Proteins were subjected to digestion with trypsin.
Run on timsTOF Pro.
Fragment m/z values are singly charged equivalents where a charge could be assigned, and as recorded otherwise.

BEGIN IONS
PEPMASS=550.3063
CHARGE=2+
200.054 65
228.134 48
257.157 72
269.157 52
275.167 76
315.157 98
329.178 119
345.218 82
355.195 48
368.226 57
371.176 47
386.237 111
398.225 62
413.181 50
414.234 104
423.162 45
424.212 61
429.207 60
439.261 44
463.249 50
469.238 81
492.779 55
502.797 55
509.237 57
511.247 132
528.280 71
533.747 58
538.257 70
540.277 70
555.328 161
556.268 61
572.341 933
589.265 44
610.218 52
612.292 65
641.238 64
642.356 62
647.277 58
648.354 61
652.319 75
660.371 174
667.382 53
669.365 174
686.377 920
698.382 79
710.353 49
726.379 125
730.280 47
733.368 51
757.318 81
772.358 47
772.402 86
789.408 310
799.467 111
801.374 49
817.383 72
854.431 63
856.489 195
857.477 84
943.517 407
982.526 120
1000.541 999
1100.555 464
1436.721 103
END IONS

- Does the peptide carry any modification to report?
  No, none to report.

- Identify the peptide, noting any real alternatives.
  VGSGLNPSIQK
Confidence: confident, 99%

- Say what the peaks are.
  572.341 [y5] | 686.377 [y6] | 799.467 [y7] | 856.489 [y8] | 943.517 [y9] | 1000.541 [y10] | 414.234 [b5] | 528.280 [b6] | 669.365 [y6-NH3] | 982.526 [y10-H2O] | 511.247 [b6-NH3] | 386.237 [a5] | 228.134 [int. LN]

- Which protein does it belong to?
  Isoform 2 of Serine/threonine-protein phosphatase PP1-gamma catalytic subunit (Ppp1cc, P63087-2), residues 315 to 325; number of other genes with the same peptide: 1.